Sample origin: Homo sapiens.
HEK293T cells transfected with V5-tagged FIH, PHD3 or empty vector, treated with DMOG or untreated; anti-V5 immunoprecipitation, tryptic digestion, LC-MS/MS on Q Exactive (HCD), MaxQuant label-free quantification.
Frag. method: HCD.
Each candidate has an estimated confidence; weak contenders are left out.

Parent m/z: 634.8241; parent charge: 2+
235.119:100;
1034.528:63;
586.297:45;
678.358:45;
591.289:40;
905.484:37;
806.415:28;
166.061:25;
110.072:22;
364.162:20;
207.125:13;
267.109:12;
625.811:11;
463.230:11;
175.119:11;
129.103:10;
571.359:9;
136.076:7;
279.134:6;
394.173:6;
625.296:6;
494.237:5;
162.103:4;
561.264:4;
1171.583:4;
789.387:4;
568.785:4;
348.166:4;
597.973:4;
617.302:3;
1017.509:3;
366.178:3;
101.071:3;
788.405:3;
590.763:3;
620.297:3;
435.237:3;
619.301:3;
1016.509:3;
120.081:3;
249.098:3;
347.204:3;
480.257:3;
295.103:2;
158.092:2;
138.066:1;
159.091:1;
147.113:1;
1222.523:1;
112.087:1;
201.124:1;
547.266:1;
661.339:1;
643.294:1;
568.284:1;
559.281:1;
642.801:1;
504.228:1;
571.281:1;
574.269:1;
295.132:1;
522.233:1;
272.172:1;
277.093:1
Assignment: PHEVQPAYATR, very high
Modified residues: none
Molecular formula: C56H85N17O17
Calculated monoisotopic mass: 1267.6309 Da
Error: +2.1 ppm
Explained intensity: 79%
Cleavages seen: 7 of 10
Source protein: Egl nine homolog 1 (EGLN1, Q9GZT9)
Order taken from the database: P6-Y8, A9-T10
Annotation:
175.12  y1
347.20  y3
678.36  y6
806.42  y7
905.48  y8
1034.53  y9
1171.58  y10
586.30  y10++
235.12  b2
364.16  b3
463.23  b4
591.29  b5
158.09  y1-NH3
788.41  y7-H2O
789.39  y7-NH3
1016.51  y9-H2O
1017.51  y9-NH3
207.13  a2
435.24  a4
249.10  internal-HE-H2O
267.11  internal-HE
348.17  internal-HEV-H2O
366.18  internal-HEV
494.24  internal-HEVQ
101.07  Q immonium
110.07  H immonium
112.09  R-NH3 immonium
136.08  Y immonium